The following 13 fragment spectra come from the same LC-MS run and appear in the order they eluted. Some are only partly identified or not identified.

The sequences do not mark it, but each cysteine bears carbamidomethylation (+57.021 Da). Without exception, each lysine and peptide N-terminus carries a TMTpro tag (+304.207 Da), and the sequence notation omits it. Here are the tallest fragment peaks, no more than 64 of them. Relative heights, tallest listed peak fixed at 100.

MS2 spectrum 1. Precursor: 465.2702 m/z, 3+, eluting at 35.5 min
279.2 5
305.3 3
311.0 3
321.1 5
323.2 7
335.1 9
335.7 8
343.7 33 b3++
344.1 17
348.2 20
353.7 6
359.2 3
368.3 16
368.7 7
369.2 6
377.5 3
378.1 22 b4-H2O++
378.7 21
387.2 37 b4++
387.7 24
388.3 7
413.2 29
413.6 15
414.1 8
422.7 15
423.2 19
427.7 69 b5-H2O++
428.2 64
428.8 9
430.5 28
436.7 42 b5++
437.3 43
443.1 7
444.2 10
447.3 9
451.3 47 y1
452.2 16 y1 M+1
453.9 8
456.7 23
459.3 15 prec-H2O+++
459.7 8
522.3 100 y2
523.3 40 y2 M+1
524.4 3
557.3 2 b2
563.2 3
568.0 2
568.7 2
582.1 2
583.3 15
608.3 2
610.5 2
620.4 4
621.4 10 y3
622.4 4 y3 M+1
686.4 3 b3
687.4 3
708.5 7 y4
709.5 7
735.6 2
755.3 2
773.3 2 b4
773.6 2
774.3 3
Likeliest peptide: HDESVAK
Assignment confidence: possible, 60%

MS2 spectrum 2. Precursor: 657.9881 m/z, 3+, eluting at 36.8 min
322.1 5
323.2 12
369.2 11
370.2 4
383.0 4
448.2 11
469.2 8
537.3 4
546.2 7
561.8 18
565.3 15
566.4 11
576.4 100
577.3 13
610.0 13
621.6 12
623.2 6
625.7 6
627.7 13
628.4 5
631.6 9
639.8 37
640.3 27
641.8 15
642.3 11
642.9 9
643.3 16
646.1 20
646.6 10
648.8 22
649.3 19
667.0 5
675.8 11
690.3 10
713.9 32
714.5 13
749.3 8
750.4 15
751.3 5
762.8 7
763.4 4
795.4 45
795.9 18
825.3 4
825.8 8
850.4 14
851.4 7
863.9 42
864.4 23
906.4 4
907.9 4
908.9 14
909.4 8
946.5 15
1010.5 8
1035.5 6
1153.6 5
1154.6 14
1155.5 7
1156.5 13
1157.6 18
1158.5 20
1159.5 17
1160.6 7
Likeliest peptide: no confident match

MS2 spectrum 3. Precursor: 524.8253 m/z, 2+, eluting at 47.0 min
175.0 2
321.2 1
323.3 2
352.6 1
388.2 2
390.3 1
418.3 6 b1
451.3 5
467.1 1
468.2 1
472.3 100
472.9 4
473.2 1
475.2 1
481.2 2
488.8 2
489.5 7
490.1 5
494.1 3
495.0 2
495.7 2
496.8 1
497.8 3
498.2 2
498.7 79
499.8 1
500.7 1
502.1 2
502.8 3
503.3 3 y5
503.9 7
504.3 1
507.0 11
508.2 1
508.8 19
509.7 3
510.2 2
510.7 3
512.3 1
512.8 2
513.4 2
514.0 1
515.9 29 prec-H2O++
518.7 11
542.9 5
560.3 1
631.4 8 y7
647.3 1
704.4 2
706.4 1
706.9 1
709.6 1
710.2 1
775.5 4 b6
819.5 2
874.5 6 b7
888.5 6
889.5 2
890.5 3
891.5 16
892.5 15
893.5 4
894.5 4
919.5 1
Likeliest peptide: IGATGAVR
Assignment confidence: probable, 85%

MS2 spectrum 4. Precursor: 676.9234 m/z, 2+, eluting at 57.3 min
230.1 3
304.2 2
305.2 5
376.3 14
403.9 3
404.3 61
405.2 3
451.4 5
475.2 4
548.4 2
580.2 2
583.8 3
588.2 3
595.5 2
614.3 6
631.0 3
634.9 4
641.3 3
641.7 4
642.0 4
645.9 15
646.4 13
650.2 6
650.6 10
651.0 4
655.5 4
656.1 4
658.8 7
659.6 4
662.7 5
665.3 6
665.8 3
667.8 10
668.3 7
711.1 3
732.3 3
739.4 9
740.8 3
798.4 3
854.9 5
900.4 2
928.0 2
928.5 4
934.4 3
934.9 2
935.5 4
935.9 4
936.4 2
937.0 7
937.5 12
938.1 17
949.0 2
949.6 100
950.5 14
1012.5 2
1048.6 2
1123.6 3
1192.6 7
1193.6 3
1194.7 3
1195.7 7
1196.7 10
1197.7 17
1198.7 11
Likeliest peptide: unassigned

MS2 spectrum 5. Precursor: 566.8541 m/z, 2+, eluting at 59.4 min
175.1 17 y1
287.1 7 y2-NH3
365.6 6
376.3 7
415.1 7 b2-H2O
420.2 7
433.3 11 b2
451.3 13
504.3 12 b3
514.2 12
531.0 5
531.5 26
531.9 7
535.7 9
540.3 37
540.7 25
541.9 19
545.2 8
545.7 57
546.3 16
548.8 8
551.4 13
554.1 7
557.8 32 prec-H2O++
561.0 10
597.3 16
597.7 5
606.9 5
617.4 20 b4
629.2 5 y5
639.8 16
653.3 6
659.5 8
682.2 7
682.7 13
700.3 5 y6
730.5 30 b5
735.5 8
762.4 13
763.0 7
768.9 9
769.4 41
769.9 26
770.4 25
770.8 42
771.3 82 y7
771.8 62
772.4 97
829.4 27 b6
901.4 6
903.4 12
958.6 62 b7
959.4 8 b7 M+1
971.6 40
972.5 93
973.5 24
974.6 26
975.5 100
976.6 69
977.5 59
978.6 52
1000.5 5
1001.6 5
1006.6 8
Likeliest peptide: GAALIVER
Assignment confidence: probable, 90%

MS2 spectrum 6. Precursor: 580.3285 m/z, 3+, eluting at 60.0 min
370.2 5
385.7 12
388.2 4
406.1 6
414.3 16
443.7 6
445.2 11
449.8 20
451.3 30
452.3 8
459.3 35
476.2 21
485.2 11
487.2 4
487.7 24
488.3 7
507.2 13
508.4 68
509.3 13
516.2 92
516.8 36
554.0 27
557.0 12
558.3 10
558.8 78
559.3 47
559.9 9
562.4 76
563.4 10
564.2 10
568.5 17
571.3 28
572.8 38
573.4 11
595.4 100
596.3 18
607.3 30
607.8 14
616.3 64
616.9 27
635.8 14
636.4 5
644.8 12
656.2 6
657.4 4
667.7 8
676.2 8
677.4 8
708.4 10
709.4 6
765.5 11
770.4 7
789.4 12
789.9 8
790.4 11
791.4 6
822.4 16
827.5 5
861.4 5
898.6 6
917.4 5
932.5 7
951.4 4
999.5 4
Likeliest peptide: not identified

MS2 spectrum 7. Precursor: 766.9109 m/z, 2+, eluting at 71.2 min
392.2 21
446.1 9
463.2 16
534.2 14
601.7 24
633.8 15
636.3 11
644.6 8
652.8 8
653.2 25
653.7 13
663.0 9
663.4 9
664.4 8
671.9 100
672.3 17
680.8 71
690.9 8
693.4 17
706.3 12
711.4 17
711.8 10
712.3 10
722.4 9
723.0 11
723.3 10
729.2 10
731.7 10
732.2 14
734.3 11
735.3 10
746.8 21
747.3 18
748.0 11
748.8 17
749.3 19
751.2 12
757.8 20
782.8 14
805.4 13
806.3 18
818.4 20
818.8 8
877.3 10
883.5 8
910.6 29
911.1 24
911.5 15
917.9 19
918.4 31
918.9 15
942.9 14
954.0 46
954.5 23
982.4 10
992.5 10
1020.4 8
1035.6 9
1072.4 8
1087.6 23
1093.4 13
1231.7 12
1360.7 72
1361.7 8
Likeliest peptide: not identified

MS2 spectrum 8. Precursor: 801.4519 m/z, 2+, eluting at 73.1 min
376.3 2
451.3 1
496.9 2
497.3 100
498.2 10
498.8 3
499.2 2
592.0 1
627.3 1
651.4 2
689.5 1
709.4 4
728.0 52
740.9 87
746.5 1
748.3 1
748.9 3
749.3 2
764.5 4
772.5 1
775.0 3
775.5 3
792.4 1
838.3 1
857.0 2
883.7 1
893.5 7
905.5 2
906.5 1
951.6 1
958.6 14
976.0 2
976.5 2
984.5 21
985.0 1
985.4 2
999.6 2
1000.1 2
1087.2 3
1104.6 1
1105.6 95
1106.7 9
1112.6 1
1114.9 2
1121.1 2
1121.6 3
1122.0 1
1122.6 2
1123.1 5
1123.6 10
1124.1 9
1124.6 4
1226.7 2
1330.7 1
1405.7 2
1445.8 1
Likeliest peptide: no reliable match

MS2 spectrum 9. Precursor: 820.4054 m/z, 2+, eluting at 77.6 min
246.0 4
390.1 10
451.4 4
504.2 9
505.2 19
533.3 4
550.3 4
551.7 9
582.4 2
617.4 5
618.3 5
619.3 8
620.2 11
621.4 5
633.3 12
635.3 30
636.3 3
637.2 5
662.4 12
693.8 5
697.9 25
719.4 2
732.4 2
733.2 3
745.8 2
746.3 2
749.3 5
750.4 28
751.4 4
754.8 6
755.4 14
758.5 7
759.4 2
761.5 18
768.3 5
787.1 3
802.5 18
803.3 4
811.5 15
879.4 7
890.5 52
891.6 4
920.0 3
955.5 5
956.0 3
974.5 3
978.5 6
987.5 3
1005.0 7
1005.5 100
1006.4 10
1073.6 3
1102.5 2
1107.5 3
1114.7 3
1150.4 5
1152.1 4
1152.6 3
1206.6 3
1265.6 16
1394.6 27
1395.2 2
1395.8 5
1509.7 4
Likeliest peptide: no peptide assigned

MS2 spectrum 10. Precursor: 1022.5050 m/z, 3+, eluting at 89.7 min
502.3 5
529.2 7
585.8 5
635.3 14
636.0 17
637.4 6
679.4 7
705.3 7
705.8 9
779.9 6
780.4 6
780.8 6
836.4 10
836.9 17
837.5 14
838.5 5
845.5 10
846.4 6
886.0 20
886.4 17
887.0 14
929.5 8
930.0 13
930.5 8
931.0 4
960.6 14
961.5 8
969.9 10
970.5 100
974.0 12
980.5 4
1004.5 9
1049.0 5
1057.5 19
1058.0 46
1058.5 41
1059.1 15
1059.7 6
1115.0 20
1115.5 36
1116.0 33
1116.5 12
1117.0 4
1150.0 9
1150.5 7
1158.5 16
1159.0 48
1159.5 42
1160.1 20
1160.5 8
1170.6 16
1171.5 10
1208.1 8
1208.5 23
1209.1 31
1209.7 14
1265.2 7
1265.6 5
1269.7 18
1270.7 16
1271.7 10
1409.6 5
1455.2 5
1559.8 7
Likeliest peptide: unassigned

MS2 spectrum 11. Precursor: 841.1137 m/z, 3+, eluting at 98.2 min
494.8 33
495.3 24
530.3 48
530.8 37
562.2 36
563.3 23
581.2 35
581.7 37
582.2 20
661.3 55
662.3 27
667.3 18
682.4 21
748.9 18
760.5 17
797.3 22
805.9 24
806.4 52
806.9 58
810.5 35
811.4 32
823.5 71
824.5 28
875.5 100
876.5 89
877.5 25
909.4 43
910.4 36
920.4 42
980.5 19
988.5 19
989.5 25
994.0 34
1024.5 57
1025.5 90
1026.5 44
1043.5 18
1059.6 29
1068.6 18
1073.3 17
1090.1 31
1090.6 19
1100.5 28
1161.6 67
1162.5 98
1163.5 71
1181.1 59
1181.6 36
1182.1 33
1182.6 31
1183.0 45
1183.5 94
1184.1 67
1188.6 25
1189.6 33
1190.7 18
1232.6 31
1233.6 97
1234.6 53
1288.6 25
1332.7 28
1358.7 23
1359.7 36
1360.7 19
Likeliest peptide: no reliable match

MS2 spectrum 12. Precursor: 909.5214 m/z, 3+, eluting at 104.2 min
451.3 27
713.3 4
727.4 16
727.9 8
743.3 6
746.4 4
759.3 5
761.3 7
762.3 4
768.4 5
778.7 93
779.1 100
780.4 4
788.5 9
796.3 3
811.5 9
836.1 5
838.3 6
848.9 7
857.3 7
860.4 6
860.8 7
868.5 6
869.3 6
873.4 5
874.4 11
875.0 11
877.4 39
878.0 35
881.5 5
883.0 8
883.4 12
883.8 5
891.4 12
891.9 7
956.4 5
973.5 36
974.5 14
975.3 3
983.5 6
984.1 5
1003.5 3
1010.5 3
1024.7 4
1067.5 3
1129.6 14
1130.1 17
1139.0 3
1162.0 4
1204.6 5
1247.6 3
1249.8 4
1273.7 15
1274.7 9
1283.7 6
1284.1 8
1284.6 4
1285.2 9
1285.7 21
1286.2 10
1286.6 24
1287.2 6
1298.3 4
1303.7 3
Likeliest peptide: not identified

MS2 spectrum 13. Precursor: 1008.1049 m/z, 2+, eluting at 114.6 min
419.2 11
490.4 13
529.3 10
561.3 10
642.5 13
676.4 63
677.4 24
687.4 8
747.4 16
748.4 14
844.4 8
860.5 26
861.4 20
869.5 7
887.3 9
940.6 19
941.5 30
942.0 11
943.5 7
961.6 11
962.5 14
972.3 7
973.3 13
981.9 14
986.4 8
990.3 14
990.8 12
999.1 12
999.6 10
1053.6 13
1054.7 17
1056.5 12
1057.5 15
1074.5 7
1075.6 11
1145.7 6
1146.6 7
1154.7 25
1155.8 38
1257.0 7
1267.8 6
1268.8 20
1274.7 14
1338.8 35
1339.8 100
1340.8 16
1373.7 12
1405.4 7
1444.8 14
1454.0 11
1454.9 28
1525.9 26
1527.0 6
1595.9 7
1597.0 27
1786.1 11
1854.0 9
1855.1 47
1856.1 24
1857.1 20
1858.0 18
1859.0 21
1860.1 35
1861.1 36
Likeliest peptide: unassigned

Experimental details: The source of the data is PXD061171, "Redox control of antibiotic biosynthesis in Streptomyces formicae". Sample: Streptomyces formicae. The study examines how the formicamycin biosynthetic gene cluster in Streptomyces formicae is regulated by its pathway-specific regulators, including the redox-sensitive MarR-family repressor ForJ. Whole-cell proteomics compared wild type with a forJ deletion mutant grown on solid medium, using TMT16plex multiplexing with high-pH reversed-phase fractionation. Sample details: material: whole-cell biomass; medium: SFM agar; time: 5 days growth. The proteins underwent trypsin digestion. How were the spectra acquired? On Orbitrap Eclipse, using CID. The fragment scans are low resolution (about ±0.5 m/z).